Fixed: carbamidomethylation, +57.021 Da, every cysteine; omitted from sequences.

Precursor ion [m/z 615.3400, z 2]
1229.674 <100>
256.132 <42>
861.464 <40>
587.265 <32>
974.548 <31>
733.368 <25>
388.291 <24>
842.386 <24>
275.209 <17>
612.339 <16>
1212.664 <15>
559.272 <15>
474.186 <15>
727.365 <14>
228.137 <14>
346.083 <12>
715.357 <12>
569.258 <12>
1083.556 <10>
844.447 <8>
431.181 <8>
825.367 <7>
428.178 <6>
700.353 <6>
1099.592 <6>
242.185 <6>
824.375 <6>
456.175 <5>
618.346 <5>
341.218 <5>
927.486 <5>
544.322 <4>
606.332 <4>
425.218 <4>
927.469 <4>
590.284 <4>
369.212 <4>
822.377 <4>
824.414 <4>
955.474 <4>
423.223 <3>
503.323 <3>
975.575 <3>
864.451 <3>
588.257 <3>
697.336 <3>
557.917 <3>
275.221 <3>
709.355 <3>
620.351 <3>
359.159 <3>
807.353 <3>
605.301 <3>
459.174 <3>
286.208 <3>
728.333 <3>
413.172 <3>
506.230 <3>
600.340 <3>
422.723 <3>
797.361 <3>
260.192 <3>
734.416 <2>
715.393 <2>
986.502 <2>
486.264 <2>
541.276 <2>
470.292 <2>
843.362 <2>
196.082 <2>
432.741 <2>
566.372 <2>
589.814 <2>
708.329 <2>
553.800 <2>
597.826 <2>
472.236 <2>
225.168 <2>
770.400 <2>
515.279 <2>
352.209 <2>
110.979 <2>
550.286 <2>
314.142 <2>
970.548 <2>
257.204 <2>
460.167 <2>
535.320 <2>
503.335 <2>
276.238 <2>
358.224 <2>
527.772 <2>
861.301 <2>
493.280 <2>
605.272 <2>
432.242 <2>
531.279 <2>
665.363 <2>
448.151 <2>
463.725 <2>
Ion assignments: 275.209 = y2 +KK, 388.291 = y3 +I, 503.323 = y4 +D, 618.346 = y5 +D, 733.368 = y6 +D, 861.464 = y7 +K, 974.548 = y8 +L, 544.322 = y9^2 +L, 256.132 = b2 +[Formyl]-NL, 369.212 = b3 +L, 612.339 = b5 +KD, 727.365 = b6 +D, 842.386 = b7 +D, 955.474 = b8 +I, 1083.556 = b9 +K, 600.340 = y5-H2O, 715.357 = y6-H2O, 844.447 = y7-NH3, 422.723 = y7-NH3^2, 535.320 = y9-H2O^2, 709.355 = b6-H2O, 824.375 = b7-H2O, 825.367 = b7-NH3, 228.137 = a2, 341.218 = a3, 606.332 = prec-H2O^2, 1229.674 = prec, 242.185 = internal-LK, 359.159 = internal-KDD, 459.174 = internal-DDDI, 474.186 = internal-KDDD
Top hit: [Formyl]-NLLKDDDIKK
Confidence: 0.90
Other candidates: nothing close
Modifications: formylation on the N-terminus
Chemical formula: C53H92N14O19
Theoretical neutral mass: 1228.6663 Da
Precursor error: -0.7 ppm
Neutral mass: 1228.665 Da

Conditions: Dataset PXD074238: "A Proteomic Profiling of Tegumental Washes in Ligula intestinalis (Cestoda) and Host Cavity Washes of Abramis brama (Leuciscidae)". Conditions of this sample: extract: PBS wash with protease inhibitors. Proteins were proteolysed with trypsin. The spectra were recorded on timsTOF Pro.